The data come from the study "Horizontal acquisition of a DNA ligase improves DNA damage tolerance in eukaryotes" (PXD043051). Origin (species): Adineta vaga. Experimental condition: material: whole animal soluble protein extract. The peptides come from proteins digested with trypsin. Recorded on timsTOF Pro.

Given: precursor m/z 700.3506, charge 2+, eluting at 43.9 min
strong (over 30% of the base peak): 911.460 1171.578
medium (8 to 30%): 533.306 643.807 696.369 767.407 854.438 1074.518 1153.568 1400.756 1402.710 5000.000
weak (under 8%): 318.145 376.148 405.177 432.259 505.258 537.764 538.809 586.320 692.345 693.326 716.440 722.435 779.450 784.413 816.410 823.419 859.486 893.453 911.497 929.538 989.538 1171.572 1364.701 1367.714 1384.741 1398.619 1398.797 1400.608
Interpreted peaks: 432.259 y4, 533.306 y5, 696.369 y6, 767.407 y7, 854.438 y8, 911.460 y9, 1074.518 y10, 537.764 y10++, 1171.572 y11, 643.807 y12++, 893.453 y9-H2O, 1153.568 y11-H2O, 318.145 internal-PYG, 376.148 internal-DPY, 405.177 internal-PYGS
Candidates:
#1 LDPYGSAYTSGIR - 99%
Elemental formula: C62H94N16O21
Calculated mass: 1398.6779 Da
Error: +6.2 ppm
Matched intensity: 42%
Cleavages seen: 9 of 12
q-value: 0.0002
Measured neutral mass: 1398.687 Da
Stretches of unproven order: S10-R13